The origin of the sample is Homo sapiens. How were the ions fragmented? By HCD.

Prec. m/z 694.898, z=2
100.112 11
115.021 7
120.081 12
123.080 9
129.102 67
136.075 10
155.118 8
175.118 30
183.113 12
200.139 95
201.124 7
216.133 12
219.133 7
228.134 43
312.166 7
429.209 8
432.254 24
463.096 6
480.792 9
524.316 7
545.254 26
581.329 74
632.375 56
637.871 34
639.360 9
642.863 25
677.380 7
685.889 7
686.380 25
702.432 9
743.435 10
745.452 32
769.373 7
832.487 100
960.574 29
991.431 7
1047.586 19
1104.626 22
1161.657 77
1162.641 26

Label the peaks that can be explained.
y(1): 175.12
internal-SI-H2O: 183.11
a(2): 200.14
internal-SI: 201.12
internal-SK: 216.13
b(2): 228.13
b(5): 429.21
y(4): 432.25
y(9)^2: 480.79
y(10)^2: 524.32
y(12)^2: 581.33
y(6): 632.38
y(13)^2: 637.87
prec-H2O^2: 685.89
prec-NH3^2: 686.38
y(7): 745.45
y(8): 832.49
y(9): 960.57
y(11): 1104.63
y(12): 1161.66

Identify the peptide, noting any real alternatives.
NLGGSKSISISVAR - high

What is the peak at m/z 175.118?
m/z 175.118, ion y(1), the last residue (R), charge 1+.

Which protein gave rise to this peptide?
Keratin, type II cytoskeletal 1 (KRT1, P04264), residues 69 to 82.